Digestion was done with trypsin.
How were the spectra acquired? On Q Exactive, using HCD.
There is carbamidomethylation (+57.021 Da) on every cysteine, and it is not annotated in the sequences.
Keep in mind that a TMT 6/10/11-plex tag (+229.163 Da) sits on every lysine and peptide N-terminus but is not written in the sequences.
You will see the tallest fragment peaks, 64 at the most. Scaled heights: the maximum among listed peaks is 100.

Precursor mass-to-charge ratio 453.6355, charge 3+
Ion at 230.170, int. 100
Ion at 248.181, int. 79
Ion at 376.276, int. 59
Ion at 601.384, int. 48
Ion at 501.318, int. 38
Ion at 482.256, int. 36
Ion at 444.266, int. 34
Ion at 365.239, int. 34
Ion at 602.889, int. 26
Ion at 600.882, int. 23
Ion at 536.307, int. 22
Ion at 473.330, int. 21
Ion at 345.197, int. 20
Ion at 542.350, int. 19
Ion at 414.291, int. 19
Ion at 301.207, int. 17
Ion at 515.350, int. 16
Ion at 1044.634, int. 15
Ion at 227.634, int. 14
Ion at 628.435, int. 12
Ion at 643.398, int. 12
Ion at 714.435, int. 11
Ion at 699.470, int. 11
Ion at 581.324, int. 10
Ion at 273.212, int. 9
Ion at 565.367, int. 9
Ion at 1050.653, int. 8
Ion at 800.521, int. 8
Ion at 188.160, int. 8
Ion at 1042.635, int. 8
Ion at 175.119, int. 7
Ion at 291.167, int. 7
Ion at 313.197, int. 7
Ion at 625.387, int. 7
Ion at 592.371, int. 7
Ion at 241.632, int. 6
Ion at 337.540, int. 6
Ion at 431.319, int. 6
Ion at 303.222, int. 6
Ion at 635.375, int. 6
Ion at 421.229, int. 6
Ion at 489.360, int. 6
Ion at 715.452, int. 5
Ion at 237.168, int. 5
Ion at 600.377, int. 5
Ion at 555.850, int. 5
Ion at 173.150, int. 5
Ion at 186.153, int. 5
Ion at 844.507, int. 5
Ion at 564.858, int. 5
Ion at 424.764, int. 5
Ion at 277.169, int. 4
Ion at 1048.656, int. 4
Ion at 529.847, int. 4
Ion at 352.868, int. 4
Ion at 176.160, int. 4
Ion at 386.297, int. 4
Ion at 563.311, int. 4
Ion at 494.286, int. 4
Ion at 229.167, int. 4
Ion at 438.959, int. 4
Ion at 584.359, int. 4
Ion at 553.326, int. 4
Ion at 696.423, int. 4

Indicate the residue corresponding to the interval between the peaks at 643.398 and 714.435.
Delta = 71.037; match: alanine (A) (residue mass 71.037).

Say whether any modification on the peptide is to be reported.
None to report.

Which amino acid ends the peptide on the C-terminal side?
Lysine, written K.

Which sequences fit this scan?
1) AIQTAIRK, near certain

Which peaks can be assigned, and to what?
376.276 y(1); 529.847 y(7)++; 301.207 b(1); 414.291 b(2); 542.350 b(3); 643.398 b(4); 714.435 b(5); 515.350 y(2)-NH3; 628.435 y(3)-NH3; 699.470 y(4)-NH3; 800.521 y(5)-NH3; 625.387 b(4)-H2O; 696.423 b(5)-H2O; 273.212 a(1); 386.297 a(2); 230.170 intact tag

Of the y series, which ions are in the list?
y1 and y7.

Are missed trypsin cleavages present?
It contains 1, located after R7.